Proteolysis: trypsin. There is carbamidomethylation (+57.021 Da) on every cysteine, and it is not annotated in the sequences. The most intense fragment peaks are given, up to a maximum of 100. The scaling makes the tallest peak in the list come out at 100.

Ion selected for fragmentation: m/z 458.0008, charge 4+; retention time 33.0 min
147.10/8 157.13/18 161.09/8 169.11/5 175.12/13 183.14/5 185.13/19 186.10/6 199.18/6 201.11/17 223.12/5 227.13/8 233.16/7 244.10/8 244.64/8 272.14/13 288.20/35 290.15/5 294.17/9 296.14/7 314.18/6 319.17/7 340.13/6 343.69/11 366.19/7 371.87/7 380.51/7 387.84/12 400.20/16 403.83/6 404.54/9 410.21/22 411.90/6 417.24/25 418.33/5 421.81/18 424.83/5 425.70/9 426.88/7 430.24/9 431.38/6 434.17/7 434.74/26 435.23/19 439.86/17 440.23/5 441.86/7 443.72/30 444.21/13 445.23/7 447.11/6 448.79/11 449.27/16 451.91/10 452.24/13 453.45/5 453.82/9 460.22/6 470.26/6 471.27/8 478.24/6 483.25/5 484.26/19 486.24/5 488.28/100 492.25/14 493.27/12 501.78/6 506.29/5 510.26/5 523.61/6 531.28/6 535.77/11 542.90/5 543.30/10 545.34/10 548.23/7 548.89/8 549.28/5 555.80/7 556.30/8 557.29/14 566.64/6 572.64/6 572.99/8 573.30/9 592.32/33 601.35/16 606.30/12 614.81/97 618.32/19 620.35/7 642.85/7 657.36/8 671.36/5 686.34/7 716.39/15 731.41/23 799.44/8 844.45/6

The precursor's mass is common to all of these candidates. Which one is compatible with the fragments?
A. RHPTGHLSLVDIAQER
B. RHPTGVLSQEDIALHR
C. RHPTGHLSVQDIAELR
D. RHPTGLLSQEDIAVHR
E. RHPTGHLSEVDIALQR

Choice C, RHPTGHLSVQDIAELR. Matched b and y ions by option: 6 for A, 4 for B, 16 for C, 3 for D and 5 for E.

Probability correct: 0.99
Identified fragments:
175.12: y1
244.64: y4²⁺
288.20: y2
294.17: b2
371.87: b10³⁺
410.21: b11³⁺
435.23: b8-NH3²⁺
484.26: b9-H2O²⁺
488.28: y4
493.27: b9²⁺
531.28: b5-H2O
549.28: b5
557.29: b10²⁺
606.30: b11-NH3²⁺
614.81: b11²⁺
671.36: b12²⁺
686.34: b6
716.39: y6
799.44: b7
844.45: y7